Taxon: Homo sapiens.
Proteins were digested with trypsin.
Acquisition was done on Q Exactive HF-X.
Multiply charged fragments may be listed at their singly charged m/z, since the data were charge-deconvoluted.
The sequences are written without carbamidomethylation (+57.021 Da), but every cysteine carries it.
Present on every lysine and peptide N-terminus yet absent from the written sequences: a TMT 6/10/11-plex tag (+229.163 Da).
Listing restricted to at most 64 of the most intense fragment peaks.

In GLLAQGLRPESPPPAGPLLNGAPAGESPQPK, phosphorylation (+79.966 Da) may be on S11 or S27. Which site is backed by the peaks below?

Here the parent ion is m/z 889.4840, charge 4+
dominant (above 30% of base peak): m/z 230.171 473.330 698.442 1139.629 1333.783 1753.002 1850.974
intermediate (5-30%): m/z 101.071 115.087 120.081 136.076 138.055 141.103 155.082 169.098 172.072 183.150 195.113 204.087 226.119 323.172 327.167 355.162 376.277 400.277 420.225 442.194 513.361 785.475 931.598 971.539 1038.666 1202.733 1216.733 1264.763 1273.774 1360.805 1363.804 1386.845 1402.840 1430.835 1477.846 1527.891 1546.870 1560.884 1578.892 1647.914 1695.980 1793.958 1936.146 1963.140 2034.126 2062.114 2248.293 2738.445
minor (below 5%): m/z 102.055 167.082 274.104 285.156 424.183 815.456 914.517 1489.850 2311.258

S11 fits y5 at 785.475, y9 at 1139.629 and b16 at 1850.974; the alternative, S27, fails to. The modified site is S11, giving GLLAQGLRPES[+79.9663]PPPAGPLLNGAPAGESPQPK.

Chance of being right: 99%
Explained peaks: 473.330 -> y2, 1333.783 -> b11-H3PO4, 1139.629 -> y9, 698.442 -> y4, 1753.002 -> b16-H3PO4, 230.171 -> cleaved tag, 1850.974 -> b16, 226.119 -> internal-PQ, 1430.835 -> b12-H3PO4, 1695.980 -> b15-H3PO4, 785.475 -> y5, 169.098 -> internal-PA, 1038.666 -> b8, 376.277 -> y1, 1963.140 -> b18-H3PO4, 355.162 -> internal-PAGE, 141.103 -> internal-PA-CO, 1793.958 -> b15, 971.539 -> y7, 442.194 -> internal-ESPQ, 155.082 -> internal-GP, 1264.763 -> b10, 101.071 -> Q immonium, 1527.891 -> b13-H3PO4, 400.277 -> b2, 513.361 -> b3, 195.113 -> internal-PP, 323.172 -> internal-PQP, 172.072 -> internal-NG, 420.225 -> internal-PPPAG, 914.517 -> y6, 285.156 -> internal-LNG, 102.055 -> E immonium, 274.104 -> internal-GES